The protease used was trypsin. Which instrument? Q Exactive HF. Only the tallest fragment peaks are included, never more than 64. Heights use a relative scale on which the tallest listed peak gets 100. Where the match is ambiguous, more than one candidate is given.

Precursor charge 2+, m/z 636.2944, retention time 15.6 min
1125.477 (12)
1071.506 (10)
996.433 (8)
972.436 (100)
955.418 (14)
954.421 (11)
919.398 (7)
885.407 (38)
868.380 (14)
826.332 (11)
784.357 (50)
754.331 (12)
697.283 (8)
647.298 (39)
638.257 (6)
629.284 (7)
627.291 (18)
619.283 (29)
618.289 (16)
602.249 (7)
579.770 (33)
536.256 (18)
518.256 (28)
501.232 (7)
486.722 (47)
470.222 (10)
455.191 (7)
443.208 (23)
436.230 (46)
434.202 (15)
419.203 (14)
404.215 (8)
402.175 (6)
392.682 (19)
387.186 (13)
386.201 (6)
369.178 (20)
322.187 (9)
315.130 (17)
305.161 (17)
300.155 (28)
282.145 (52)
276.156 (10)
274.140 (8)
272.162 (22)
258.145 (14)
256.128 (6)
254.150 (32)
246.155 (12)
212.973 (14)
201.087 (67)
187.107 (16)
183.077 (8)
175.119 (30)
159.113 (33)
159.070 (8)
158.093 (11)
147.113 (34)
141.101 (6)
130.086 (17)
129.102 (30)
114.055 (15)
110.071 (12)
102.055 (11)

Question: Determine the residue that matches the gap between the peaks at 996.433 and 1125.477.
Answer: For a gap of 129.044, the match is glutamate (E), with residue mass 129.043.

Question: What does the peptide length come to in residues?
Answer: Peptide length = 11 residues.

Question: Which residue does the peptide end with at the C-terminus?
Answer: That is lysine (K).

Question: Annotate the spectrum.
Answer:
ion	m/z
y1 +K	147.113
y2 +E	276.156
y3 +Q	404.215
y4 +N	518.256
y5 +E	647.298
y6 +H	784.357
y6(2+)	392.682
y7 +T	885.407
y7(2+)	443.208
y8 +S	972.436
y8(2+)	486.722
y9 +V	1071.506
y9(2+)	536.256
y10(2+) +S	579.770
b1 +(ac)-A	114.055
b2 +S	201.087
b3 +V	300.155
b4 +S	387.186
b7 +THE	754.331
b8 +N	868.380
b9 +Q	996.433
b10 +E	1125.477
y1-H2O	129.102
y1-NH3	130.086
y2-H2O	258.145
y3-H2O	386.201
y4-NH3	501.232
y5-H2O	629.284
y7-H2O(2+)	434.202
y8-H2O	954.421
y8-NH3	955.418
b2-H2O	183.077
b3-H2O	282.145
b4-H2O	369.178
b5-H2O	470.222
a3	272.162
precursor-H2O(2+)	627.291
int(SV-CO)	159.113
int(SV)	187.107
int(SVS-H2O)	256.128
int(SVS)	274.140
int(STHE)	455.191
E immonium	102.055
H immonium	110.071

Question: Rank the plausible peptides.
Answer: (ac)-ASVSTHENQEK [secure, 99%]

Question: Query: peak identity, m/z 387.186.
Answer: m/z: 387.186 | Ion: b4 | Description: the first 4 residues (ASVS), charge 1+

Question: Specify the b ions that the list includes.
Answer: b1, b2, b3, b4, b7, b8, b9 and b10.